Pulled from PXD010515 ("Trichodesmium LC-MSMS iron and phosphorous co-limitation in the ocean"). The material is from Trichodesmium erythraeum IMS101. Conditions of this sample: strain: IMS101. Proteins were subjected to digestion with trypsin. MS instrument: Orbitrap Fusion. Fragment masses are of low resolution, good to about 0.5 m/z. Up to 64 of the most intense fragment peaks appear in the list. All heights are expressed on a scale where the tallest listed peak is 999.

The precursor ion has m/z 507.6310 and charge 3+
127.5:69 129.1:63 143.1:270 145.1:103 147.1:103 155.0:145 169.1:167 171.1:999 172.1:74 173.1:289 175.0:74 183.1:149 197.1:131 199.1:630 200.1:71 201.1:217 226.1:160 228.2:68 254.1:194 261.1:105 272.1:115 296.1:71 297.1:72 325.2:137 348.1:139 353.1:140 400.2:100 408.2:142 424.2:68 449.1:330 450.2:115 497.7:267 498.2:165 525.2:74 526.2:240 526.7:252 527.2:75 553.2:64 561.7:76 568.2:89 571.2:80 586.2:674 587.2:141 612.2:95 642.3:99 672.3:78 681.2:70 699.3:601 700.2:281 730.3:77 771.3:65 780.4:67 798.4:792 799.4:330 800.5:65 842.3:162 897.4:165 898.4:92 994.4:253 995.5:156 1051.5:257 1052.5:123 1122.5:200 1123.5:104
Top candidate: VVVTAGPVVIHTGGSK
Assignment confidence: 99%
Mods: none
Calculated mass: 1519.8722 Da
Matched intensity: 65%
Bonds covered: 12 of 15
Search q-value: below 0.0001
Source protein: ornithine cyclodeaminase (Tery_4659, Q10VU6)
Residues: 491-506
Taxon: Trichodesmium erythraeum
Observed mass: 1519.871 Da
Order taken from the database: G13-S15
Fragment matches: 147.1 -> y1 | 171.1 -> a2 | 199.1 -> b2 | 348.1 -> y4 | 353.1 -> b8-H2O 2+ | 400.2 -> y8 2+ | 449.1 -> y5 | 450.2 -> y5 13C | 497.7 -> y10 2+ | 526.7 -> y11 2+ | 561.7 -> y12 2+ | 568.2 -> y6-H2O | 586.2 -> y6 | 587.2 -> y6 13C | 612.2 -> y13 2+ | 681.2 -> y7-H2O | 699.3 -> y7 | 700.2 -> y7 13C | 780.4 -> y8-H2O | 798.4 -> y8 | 799.4 -> y8 13C | 897.4 -> y9 | 898.4 -> y9 13C | 994.4 -> y10 | 995.5 -> y10 13C | 1051.5 -> y11 | 1052.5 -> y11 13C | 1122.5 -> y12 | 1123.5 -> y12 13C